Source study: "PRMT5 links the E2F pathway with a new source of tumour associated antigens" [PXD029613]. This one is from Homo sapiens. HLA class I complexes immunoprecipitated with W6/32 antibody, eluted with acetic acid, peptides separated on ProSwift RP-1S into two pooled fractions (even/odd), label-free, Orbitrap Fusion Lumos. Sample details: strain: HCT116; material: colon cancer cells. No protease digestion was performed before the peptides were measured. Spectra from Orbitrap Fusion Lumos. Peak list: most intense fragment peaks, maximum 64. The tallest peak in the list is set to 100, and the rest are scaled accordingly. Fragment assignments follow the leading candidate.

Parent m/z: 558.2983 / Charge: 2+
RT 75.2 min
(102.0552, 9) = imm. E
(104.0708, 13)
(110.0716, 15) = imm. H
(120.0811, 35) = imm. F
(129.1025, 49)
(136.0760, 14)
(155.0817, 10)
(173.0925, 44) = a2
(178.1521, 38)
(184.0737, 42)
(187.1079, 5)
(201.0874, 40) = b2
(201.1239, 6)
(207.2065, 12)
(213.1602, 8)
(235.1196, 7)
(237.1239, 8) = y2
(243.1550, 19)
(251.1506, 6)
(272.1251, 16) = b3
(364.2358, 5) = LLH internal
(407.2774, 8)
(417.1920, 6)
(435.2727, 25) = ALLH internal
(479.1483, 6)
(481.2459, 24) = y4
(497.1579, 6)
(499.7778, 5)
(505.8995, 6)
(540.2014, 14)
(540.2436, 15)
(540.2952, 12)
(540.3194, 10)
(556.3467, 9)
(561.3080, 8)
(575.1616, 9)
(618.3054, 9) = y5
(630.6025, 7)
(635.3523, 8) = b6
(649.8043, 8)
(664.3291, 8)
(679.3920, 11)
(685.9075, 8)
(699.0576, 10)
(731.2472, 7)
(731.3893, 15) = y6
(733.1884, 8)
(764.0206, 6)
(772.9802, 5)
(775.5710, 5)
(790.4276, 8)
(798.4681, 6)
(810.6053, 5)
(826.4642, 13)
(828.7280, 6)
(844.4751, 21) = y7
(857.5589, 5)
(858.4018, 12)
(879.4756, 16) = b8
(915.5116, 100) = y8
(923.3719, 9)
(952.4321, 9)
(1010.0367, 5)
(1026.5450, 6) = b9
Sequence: AEALLHPFFA
P(correct): 99%
Competing matches: none in contention
PTMs: none
Chemical formula: C55H78N12O13
Error: +0.8 ppm
Share of listed intensity explained: 44%
Cleavages seen: 7 of 9
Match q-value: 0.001
Protein match: Dual specificity protein kinase CLK3 (CLK3, P49761)
Residues: 464-473
Species: Homo sapiens
Precursor neutral mass: 1114.582 Da